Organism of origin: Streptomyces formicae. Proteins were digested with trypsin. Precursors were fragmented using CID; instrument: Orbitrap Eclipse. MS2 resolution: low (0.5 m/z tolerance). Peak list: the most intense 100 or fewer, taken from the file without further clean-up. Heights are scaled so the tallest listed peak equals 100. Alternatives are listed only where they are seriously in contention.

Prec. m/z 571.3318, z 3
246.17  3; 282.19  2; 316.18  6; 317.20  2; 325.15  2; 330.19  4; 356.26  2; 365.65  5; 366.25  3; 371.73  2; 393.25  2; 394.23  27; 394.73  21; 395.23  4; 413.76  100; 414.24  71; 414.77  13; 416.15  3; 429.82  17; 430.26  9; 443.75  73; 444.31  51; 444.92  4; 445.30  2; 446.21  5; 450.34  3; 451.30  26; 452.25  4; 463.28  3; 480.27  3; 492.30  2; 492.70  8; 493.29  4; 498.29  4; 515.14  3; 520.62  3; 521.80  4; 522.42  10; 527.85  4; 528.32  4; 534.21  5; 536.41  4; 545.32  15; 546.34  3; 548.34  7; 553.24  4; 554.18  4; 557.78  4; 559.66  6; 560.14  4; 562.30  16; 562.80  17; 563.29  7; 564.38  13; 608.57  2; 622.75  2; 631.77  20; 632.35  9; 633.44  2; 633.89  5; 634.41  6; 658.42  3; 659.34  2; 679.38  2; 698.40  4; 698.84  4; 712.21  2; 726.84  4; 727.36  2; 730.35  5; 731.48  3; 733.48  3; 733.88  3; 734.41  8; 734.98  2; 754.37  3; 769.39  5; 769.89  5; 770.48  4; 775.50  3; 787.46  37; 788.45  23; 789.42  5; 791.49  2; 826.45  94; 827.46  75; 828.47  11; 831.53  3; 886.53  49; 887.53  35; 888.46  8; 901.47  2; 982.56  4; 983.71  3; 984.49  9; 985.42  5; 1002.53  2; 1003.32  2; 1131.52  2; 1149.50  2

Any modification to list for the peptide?
Yes, a TMTpro tag on the N-terminus.

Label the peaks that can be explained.
246.17 y2 +AR
446.21 y4 +EA
545.32 y5 +V
658.42 y6 +L
826.45 y8 +PA
413.76 y8++
463.28 y9++ +V
982.56 y10 +G
562.30 b2 +(tmtpro)-AW
730.35 b4 +PA
787.46 b5 +G
394.23 b5++
886.53 b6 +V
443.75 b6++
492.70 b7++ +P
633.89 b10++ +ALV
698.40 b11++ +E
734.41 b12++ +A
546.34 y5 isotope
788.45 b5 isotope
887.53 b6 isotope

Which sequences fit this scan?
1) (tmtpro)-AWPAGVPALVEAAR | 99%

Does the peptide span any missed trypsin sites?
Zero missed sites.

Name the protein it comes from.
Malonyl CoA-acyl carrier protein transacylase (KY5_7334, A0A291QLB3), residues 188 to 201.

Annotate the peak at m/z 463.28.
The signal at m/z 463.28 corresponds to y9++, namely the last 9 residues (VPALVEAAR), charge 2+.

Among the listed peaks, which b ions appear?
b2, b4, b5, b6, b7, b10, b11 and b12.